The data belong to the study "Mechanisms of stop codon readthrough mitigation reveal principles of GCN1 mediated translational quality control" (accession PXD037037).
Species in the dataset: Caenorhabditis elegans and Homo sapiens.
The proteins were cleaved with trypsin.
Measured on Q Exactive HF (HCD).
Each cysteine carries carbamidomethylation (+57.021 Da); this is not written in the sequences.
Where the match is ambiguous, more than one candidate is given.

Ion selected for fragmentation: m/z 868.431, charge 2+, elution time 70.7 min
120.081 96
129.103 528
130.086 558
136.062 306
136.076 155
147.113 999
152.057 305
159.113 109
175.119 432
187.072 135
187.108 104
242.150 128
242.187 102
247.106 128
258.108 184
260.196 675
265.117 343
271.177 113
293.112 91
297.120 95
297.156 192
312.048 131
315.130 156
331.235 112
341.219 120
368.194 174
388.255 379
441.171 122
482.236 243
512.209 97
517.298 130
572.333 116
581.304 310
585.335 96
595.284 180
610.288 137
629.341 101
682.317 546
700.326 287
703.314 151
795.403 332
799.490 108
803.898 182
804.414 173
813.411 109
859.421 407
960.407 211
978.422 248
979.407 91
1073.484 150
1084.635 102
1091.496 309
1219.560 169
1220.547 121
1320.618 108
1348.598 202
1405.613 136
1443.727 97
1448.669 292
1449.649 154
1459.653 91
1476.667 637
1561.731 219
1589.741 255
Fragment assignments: 129.103 -> y1-H2O, 130.086 -> y1-NH3, 136.076 -> imm. Y, 147.113 -> y1, 187.072 -> internal GE, 242.150 -> internal IQ, 242.187 -> y2-H2O, 258.108 -> internal QE, 260.196 -> y2, 265.117 -> a2, 293.112 -> b2, 297.120 -> internal QEG-H2O, 315.130 -> internal QEG, 331.235 -> y3, 388.255 -> y4, 517.298 -> y5, 610.288 -> b10 2+, 629.341 -> y11 2+, 703.314 -> b12 2+, 795.403 -> y14-NH3 2+, 803.898 -> y14 2+, 859.421 -> precursor-H2O 2+, 960.407 -> b8-H2O, 978.422 -> b8, 1073.484 -> b9-H2O, 1091.496 -> b9, 1219.560 -> b10, 1348.598 -> b11, 1405.613 -> b12, 1443.727 -> y13, 1448.669 -> a13, 1459.653 -> b13-NH3, 1476.667 -> b13, 1589.741 -> b14
Interpretation: EYGEDRVEIQEGAIK
Confidence: almost certain, 99%
Share of listed intensity explained: 62%
Backbone bonds with an ion: 10 of 14
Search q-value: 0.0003
Organism: Caenorhabditis elegans
Stretches of unproven order: G3-E4, D5-E8